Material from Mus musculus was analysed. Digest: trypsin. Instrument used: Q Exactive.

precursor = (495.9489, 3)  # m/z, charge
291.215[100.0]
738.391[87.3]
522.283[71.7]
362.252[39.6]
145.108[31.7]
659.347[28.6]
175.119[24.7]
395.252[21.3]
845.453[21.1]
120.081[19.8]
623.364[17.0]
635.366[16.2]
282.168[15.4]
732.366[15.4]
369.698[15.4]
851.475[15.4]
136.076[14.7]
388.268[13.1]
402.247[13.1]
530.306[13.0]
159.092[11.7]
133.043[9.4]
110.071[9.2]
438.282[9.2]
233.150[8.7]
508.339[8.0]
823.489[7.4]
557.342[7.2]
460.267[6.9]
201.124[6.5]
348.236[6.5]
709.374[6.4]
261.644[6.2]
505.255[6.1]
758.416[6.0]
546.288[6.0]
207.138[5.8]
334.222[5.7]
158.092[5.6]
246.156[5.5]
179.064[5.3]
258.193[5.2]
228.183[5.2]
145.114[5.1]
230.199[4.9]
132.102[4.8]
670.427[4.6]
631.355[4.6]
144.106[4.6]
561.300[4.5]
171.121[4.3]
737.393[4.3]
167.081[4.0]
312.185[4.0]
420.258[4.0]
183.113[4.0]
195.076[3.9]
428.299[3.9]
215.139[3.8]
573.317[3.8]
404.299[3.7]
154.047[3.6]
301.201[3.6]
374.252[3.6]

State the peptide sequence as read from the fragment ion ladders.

The precursor sits at m/z 495.9489 with charge 3+, so the neutral mass is 1484.825 Da.

Stepping through the y ions from the C-terminus, beginning from water plus a proton (19.018):
y1 291.215: +272.197 = K(+144.10)
y2 362.252: +71.037 = A
y3 522.283: +160.031 = C(+57.02)
y4 635.366: +113.083 = L/I
Last y ion to whole peptide (MH+): 850.47 = residues left unassigned

b series, N-terminal end first, starting from the mass of a proton (1.007):
b1 282.168: +281.161 = H with the terminal +144.10
b2 395.252: +113.084 = L/I
b3 508.339: +113.087 = L/I
b4 623.364: +115.025 = D
b5 738.391: +115.027 = D
b6 851.475: +113.084 = L/I

The peptide matched here is [iTRAQ4plex]-HILDDIIC[Carbamidomethyl]AK[iTRAQ4plex]; its mass is calculated as 1484.826 Da. Telling L from I takes more than these masses.

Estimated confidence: firm
Peak identities: y1 291.215; b5 738.391; y3 522.283; y2 362.252; intact tag 145.108; b2 395.252; b4 623.364; y4 635.366; b1 282.168; b5++ 369.698; b6 851.475; imm. C(cam) 133.043; imm. H 110.071; b3 508.339; y3++ 261.644; y3-NH3 505.255; b4++ 312.185